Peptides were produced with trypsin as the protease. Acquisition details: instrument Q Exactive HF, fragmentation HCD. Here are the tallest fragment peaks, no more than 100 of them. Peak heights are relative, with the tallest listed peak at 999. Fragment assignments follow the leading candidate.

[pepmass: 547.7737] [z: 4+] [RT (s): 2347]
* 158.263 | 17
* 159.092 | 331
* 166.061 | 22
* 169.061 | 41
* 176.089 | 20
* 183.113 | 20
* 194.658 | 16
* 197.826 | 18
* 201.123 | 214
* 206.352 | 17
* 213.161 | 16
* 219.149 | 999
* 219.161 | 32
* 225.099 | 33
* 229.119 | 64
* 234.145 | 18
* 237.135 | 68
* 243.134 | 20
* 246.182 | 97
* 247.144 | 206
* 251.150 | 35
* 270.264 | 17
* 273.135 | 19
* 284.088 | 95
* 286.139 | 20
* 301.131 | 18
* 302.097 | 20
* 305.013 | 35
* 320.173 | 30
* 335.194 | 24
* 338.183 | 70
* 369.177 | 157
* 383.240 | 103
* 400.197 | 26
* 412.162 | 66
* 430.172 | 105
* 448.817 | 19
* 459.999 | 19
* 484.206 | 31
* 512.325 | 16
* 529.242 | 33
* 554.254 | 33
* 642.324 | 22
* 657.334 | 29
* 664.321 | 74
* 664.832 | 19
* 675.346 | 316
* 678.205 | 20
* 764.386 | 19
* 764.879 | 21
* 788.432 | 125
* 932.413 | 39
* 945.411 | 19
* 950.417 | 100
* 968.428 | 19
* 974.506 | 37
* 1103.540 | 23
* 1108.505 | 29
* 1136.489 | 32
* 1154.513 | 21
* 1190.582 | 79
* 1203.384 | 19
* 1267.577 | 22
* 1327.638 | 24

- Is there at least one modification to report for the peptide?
  No modification to report.

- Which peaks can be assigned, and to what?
  246.182 [y_2+ +VK]; 383.240 [y_3+ +H]; 675.346 [y_5+ +EY]; 338.183 [y_5++]; 788.432 [y_6+ +I]; 974.506 [y_7+ +W]; 1103.540 [y_8+ +E]; 1190.582 [y_9+ +S]; 1327.638 [y_10+ +H]; 664.321 [y_10++]; 764.386 [y_12++ +SI]; 247.144 [b_2+ +FV]; 657.334 [y_5-H2O+]; 219.149 [a_2+]; 183.113 [IS-H2O internal]; 201.123 [IS internal]; 225.099 [HS internal]; 229.119 [VE internal]; 237.135 [HV internal]; 243.134 [IE internal]; 251.150 [IH internal]; 273.135 [YH-CO internal]; 284.088 [EGD-H2O internal]; 286.139 [VEG internal]; 301.131 [YH internal]; 302.097 [EGD internal]; 400.197 [YHV internal]; 412.162 [EYH-H2O internal]; 430.172 [EYH internal]; 529.242 [EYHV internal]; 159.092 [W immonium]

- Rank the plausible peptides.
  FVEGDISIHSEWIEYHVK
Certainty: 99%

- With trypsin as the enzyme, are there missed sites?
  No site was missed.